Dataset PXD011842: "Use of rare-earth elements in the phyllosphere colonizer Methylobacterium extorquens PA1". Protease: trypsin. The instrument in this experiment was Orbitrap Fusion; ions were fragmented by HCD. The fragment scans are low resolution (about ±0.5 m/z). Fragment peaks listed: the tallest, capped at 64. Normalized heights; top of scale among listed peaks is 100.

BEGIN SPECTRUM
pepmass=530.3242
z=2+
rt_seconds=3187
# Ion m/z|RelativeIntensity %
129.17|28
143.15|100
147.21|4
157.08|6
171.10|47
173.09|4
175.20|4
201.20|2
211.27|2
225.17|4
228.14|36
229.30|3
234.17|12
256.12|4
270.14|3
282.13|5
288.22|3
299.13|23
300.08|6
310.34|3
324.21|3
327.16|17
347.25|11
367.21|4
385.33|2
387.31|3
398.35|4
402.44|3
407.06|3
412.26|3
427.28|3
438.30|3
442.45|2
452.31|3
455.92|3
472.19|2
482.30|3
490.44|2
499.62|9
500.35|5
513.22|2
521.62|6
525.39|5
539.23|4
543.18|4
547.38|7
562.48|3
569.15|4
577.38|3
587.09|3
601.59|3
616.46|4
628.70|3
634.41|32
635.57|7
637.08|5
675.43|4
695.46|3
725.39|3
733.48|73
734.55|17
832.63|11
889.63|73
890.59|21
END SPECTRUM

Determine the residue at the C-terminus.
Lysine, symbol K.

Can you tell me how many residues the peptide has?
Residues: 11.

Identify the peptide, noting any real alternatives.
* AVGVVSSLISK | 99%

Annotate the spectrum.
143.15 [a2], 889.63 [y9], 733.48 [y7], 171.10 [b2], 228.14 [b3], 634.41 [y6], 129.17 [y1-H2O], 299.13 [a4], 890.59 [y9 isotope], 327.16 [b4], 734.55 [y7 isotope], 234.17 [y2], 347.25 [y3], 832.63 [y8], 547.38 [y5], 635.57 [y6 isotope], 398.35 [a5], 616.46 [y6-H2O], 147.21 [y1], 695.46 [b8-H2O]